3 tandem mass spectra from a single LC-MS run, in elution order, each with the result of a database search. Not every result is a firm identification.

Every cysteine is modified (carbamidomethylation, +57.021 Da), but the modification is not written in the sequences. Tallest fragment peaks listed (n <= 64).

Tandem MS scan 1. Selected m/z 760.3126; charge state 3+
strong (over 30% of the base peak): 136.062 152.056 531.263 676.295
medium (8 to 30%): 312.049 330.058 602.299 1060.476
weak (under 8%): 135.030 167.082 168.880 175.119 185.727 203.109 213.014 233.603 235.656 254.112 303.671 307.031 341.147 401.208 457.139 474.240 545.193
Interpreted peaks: {"175.119": "y1 +R", "474.240": "y6", "531.263": "y7 +G", "602.299": "y8 +A", "1060.476": "y14", "676.295": "b7-H2O"}
Interpretation: AYSGSDLPS[+79.9663]SSSGGAN[+0.9840]GTAGGGGGAR
Estimated probability: 60%

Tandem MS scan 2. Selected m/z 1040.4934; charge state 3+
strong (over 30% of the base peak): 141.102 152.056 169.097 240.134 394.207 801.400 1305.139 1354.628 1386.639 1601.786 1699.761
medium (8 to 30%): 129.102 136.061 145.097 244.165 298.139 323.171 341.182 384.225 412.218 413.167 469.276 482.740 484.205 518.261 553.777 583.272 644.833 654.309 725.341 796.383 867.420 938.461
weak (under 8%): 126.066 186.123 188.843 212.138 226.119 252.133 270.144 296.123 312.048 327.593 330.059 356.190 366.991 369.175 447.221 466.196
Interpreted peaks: {"244.165": "y2 +PK", "469.276": "y4 +PQ", "1386.639": "y12", "1699.761": "y15 +PSE", "1354.628": "y27++", "270.144": "b3 +TAP", "341.182": "b4 +A", "412.218": "b5 +A", "129.102": "y1-H2O", "644.833": "y12-H3PO4++", "1601.786": "y15-H3PO4", "801.400": "y15-H3PO4++", "252.133": "b3-H2O", "323.171": "b4-H2O", "394.207": "b5-H2O", "145.097": "a2", "384.225": "a5", "240.134": "int(APA)", "298.139": "int(PAE)", "369.175": "int(APAE)", "413.167": "int(PAED)", "484.205": "int(PAEDA)", "583.272": "int(PAEDAV)"}
Interpretation: TAPAAPAEDAVAAAAAAPSEPSEPSRPS[+79.9663]PQPK
Estimated probability: 40%
Could also be: TAPAAPAEDAVAAAAAAPSEPSEPS[+79.9663]RPSPQPK, 10%; TAPAAPAEDAVAAAAAAPSEPS[+79.9663]EPSRPSPQPK, 10%
The fragments leave the site open.

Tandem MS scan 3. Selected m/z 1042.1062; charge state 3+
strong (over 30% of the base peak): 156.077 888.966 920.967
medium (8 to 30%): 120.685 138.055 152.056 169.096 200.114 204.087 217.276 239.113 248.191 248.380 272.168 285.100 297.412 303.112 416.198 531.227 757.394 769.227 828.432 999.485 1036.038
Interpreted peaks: {"156.077": "y1 +H", "303.112": "y2 +M[+15.9949]", "416.198": "y3 +L", "531.227": "y4 +D", "757.394": "y6 +LL", "920.967": "y16++", "239.113": "y2-CH4SO", "285.100": "y2-H2O", "888.966": "y16-CH4SO++", "169.096": "int(PA)"}
Interpretation: GGQS[+79.9663]DDDEDEGVPASYHTVSLQLLDLM[+15.9949]H
Estimated probability: 55%

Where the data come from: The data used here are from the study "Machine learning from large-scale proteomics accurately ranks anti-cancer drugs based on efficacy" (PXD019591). The sample was sourced from Homo sapiens. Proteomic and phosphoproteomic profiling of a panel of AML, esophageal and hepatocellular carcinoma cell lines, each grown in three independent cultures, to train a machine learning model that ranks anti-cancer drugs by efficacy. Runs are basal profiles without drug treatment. Recorded for this sample: material: cancer cell line. The protein sample was treated with trypsin for digestion. Spectrometer: Q Exactive Plus.